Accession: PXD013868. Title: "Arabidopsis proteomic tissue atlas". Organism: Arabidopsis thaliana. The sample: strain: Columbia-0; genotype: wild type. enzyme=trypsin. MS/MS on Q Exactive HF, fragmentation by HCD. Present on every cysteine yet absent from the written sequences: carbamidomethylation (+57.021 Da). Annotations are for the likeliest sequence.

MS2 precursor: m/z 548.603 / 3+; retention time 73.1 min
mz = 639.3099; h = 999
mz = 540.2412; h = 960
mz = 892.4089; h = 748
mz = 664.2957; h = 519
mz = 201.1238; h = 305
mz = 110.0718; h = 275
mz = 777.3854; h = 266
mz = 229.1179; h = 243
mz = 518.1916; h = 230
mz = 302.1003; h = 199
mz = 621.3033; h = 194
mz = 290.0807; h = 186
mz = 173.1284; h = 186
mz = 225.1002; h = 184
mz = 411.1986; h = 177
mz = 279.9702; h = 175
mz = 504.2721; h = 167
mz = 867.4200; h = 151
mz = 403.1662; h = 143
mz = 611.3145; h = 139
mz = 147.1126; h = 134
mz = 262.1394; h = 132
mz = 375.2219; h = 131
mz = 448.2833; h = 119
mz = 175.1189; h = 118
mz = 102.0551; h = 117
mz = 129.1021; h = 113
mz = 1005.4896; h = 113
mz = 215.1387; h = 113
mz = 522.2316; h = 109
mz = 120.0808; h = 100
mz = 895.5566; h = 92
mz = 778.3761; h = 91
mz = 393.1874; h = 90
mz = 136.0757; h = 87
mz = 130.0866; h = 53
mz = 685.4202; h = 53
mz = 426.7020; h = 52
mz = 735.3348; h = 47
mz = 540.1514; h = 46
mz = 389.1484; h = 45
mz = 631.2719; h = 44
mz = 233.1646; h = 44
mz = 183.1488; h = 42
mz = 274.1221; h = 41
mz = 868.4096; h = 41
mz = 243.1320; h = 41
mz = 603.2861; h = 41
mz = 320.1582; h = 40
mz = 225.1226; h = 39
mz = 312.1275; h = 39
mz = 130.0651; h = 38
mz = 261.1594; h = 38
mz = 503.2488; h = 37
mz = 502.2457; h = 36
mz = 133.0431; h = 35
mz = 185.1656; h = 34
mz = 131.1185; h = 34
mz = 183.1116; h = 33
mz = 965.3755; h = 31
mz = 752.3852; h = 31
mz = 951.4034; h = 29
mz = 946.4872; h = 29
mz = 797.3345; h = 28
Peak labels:
immonium E 102.06
immonium H 110.07
y(1)-H2O 129.10
y(1)-NH3 130.09
immonium C(cam) 133.04
y(1) 147.11
internal-VE-CO 201.12
internal-EI-CO 215.14
b(2) 225.10
internal-EI-H2O 225.12
internal-VE 229.12
internal-EI 243.13
y(2) 262.14
internal-IC 274.12
internal-CE 290.08
b(3) 312.13
b(6)++ 320.16
y(3) 375.22
internal-DIC 389.15
b(4)-H2O 393.19
internal-ICE 403.17
b(4) 411.20
y(8)++ 503.25
internal-DICE 518.19
b(5)-H2O 522.23
b(5) 540.24
a(6) 611.31
b(6)-H2O 621.30
b(6) 639.31
y(5) 664.30
y(6) 777.39
b(8) 867.42
y(7) 892.41
y(8) 1005.49
Sequence: HSSVEVIDICEIDK
Confidence: 99%
Close rivals: none
PTMs: only the fixed ones | Elemental formula: C69H114N18O26S | Theoretical neutral mass: 1642.7872 Da | Bonds covered: 11 of 13 | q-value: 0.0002 | Observed mass: 1642.787 Da | Residues the ladder does not order: H1-S2, C10-E11